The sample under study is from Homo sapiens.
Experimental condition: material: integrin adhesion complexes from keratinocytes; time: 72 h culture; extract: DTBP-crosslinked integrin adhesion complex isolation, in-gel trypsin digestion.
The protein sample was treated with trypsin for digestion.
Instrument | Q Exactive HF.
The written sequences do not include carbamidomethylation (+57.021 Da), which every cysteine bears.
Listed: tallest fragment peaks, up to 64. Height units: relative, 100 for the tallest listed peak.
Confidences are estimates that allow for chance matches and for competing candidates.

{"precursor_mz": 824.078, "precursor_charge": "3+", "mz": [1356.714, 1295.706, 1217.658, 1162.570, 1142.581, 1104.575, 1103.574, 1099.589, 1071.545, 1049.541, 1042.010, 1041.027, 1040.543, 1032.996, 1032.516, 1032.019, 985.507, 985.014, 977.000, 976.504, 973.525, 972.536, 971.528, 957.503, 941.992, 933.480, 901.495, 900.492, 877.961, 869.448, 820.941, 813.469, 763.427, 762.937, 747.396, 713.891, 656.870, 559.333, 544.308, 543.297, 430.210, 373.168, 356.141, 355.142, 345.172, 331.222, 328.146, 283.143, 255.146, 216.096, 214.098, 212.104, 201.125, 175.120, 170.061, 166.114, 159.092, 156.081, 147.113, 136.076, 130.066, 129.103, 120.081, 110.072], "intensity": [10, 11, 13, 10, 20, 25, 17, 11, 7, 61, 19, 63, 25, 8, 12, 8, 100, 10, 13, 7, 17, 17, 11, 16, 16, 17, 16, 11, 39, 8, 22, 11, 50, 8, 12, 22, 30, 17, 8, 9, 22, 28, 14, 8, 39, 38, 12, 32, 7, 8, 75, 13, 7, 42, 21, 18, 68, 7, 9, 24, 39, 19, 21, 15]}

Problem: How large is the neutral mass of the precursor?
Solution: 2469.212 Da = 3 × (m/z − 1.00728).

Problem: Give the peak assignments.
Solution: 175.120: y1 +R | 331.222: y2 +R | 166.114: y2++ | 559.333: y4 +LD | 656.870: y11++ | 713.891: y12++ +N | 763.427: y13++ +V | 820.941: y14++ +D | 877.961: y15++ +N | 941.992: y16++ +Q | 985.507: y17++ +S | 1049.541: y18++ +Q | 1142.581: y19++ +W | 373.168: b2 +WW | 1099.589: y9-NH3 | 1295.706: y11-NH3 | 869.448: y15-NH3++ | 933.480: y16-NH3++ | 976.504: y17-H2O++ | 977.000: y17-NH3++ | 1040.543: y18-H2O++ | 1041.027: y18-NH3++ | 345.172: a2 | 201.125: int. SL | 212.104: int. NP | 159.092: immonium W

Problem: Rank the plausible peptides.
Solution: WWQSQNDVNPVSLQ(+0.98)LDLDRR
Est. probability: 90%

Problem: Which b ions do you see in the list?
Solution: b2.

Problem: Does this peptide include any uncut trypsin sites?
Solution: The sequence shows 1: after R19.